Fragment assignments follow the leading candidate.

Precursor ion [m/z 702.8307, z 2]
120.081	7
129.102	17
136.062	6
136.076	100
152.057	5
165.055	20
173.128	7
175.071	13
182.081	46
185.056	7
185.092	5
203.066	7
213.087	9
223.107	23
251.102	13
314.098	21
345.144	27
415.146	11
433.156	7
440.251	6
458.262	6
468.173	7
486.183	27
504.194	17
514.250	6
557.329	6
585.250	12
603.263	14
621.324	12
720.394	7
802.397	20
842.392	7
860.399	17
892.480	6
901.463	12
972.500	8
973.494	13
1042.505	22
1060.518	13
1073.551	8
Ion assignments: y1 +Y at 182.081 | y2 +Y at 345.144 | y6 at 802.397 | y7 +V at 901.463 | y8 +A at 972.500 | y9 +T at 1073.551 | b2 +DS at 203.066 | b4 +ET at 433.156 | b5 +A at 504.194 | b6 +V at 603.263 | b8 +KE at 860.399 | b10 +LS at 1060.518 | b2-H2O at 185.056 | b3-H2O at 314.098 | b4-H2O at 415.146 | b5-H2O at 486.183 | b6-H2O at 585.250 | b8-H2O at 842.392 | b10-H2O at 1042.505 | a2 at 175.071 | SY-CO internal at 223.107 | SY internal at 251.102 | KELS internal at 458.262 | immonium Y at 136.076
Match: DSETAVKELSYY
P(correct): 99%
PTMs: none
Theoretical neutral mass: 1403.6456 Da
Bond coverage: 8 of 11
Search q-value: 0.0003
Protein match: Complement C5 (C5, P01031)
Protein's organism: Homo sapiens
Measured neutral mass: 1403.647 Da
Order not shown by the fragments: D1-S2, K7-E8, L9-S10

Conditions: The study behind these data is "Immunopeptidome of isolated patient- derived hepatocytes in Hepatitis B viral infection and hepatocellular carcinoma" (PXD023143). This sample is of Homo sapiens origin. The sample: extract: HLA-I bound peptides (immunoprecipitation). No protease digestion was performed before the peptides were measured. How were the spectra acquired? On Orbitrap Fusion Lumos, using HCD.